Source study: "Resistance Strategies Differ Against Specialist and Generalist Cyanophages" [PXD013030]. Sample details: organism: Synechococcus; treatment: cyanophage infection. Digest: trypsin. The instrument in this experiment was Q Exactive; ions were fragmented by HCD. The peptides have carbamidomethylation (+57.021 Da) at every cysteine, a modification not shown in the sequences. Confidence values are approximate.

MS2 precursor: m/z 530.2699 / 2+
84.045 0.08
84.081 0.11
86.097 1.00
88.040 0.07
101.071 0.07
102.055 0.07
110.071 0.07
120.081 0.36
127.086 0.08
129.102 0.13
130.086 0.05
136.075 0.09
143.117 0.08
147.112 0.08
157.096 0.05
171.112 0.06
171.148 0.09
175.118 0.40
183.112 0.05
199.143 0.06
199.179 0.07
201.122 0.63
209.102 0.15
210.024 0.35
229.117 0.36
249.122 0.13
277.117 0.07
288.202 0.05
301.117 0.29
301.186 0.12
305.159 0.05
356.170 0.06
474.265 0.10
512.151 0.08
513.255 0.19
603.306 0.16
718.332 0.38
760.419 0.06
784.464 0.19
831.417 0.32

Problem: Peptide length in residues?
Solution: Its length is 9 residues.

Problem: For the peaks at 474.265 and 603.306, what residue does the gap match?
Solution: The interval measures 129.041 and matches glutamate (E), residue mass 129.043.

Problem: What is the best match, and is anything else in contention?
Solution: DLLDEAVER
P(correct): 0.99

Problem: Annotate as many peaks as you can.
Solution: immonium L/I = 86.097 | a2 = 201.122 | y1 = 175.118 | y6 = 718.332 | b2 = 229.117 | y7 = 831.417 | y5 = 603.306 | y4 = 474.265 | immonium E-18 = 84.045 | int AV-28 = 143.117 | immonium E = 102.055 | a1 = 88.040 | int AV = 171.112

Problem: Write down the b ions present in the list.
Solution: b2.

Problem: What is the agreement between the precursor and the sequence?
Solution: Theoretical m/z 530.2695; mass error +0.8 ppm.